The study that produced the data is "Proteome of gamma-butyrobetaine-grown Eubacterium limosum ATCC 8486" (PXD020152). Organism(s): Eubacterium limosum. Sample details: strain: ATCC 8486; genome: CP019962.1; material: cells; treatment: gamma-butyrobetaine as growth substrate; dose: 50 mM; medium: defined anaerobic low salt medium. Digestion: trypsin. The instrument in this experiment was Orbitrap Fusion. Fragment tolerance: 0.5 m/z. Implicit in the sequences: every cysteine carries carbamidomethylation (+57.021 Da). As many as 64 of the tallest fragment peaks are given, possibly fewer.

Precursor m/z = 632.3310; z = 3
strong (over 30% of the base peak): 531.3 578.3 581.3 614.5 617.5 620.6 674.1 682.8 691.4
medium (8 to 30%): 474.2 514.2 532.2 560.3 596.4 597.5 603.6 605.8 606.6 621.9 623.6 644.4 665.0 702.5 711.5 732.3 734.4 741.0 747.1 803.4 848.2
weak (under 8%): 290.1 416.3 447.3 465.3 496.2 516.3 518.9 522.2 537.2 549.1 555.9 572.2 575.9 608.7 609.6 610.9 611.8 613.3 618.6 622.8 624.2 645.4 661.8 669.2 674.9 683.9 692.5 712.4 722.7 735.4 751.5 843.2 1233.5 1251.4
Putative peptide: AETIVGYSVETTIGALDR
Conf.: fairly confident, 90%
PTMs: none | Chemical formula: C82H135N21O30 | Theoretical neutral mass: 1893.9684 Da | Share of listed intensity explained: 57% | Order taken from the database: A1-E2, T3-I4, G6-Y7, S8-T11, D17-R18
Ion assignments:
290.1 → y2
474.2 → y4
531.3 → y5
644.4 → y6
581.3 → y11^2
691.4 → y13^2
741.0 → y14^2
848.2 → y16^2
514.2 → b5
734.4 → b7
575.9 → b11^2
682.8 → b13^2
711.5 → b14^2
747.1 → b15^2
496.2 → b5-H2O
516.3 → b10-H2O^2
617.5 → b12-H2O^2
674.1 → b13-H2O^2
702.5 → b14-H2O^2
803.4 → b8-H2O or b16^2
532.2 → y5 iso1
645.4 → y6 iso1
735.4 → b7 iso1